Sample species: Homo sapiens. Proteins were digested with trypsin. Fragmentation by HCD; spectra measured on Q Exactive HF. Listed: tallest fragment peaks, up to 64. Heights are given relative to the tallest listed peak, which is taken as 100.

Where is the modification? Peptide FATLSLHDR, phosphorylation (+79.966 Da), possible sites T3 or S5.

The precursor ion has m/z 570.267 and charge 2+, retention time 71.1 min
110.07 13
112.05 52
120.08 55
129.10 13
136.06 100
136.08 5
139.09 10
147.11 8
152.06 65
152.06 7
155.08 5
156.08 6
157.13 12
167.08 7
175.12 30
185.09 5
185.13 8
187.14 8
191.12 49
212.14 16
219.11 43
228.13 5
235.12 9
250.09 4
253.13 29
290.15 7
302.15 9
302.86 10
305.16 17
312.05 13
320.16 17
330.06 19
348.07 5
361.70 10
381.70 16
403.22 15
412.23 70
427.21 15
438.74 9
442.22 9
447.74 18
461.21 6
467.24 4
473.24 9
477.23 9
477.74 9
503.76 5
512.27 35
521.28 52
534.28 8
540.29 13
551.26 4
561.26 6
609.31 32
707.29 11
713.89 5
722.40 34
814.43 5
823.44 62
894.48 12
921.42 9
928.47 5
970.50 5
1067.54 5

The site is S5: FATLS[Phospho]LHDR. The site that agrees with b3 at 320.16 and y5 at 707.29 is S5 and not T3.

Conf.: 0.99
Annotation: 175.12 -> y1, 290.15 -> y2, 427.21 -> y3, 540.29 -> y4, 707.29 -> y5, 921.42 -> y7, 461.21 -> y7(2+), 219.11 -> b2, 320.16 -> b3, 609.31 -> y5-H3PO4, 305.16 -> y5-H3PO4(2+), 722.40 -> y6-H3PO4, 361.70 -> y6-H3PO4(2+), 823.44 -> y7-H3PO4, 412.23 -> y7-H3PO4(2+), 894.48 -> y8-H3PO4, 447.74 -> y8-H3PO4(2+), 302.15 -> b3-H2O, 191.12 -> a2, 521.28 -> precursor-H3PO4(2+), 561.26 -> precursor-H2O(2+), 110.07 -> imm. H, 120.08 -> imm. F